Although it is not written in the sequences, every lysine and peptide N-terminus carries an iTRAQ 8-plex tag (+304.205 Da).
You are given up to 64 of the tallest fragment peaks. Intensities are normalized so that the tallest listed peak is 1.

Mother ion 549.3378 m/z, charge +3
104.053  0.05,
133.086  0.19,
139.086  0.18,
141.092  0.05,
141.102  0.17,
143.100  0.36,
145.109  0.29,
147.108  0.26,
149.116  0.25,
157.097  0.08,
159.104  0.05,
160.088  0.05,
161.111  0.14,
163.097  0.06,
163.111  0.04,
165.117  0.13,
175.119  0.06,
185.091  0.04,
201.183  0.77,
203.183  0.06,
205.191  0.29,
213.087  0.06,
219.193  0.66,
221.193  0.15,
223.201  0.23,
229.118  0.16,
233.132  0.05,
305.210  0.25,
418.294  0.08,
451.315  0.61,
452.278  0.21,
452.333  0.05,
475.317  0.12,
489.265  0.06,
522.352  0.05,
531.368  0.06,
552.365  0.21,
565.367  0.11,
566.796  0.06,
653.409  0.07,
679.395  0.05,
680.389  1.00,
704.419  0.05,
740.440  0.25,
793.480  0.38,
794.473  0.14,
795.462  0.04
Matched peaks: intact tag at 305.21, y1 at 451.32, b1 at 452.28, y2 at 552.37, b2 at 565.37, y3 at 653.41, b3 at 680.39, y4 at 740.44, b4 at 793.48
Proposed peptide: FLDLISTTK - 0.99
PTMs: only the fixed ones; Chemical formula: C62[13C]14H128N16[15N]2O21; Monoisotopic mass: 1644.9912 Da; Precursor error: +0.2 ppm; Share of listed intensity explained: 35%; Backbone bonds with an ion: 8 of 8; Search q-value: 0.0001; Order not shown by the fragments: none

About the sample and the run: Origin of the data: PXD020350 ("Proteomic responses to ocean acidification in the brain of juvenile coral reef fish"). Sample source (organism): Acanthochromis polyacanthus. The digesting enzyme was trypsin. Note that the instrument was Q Exactive HF.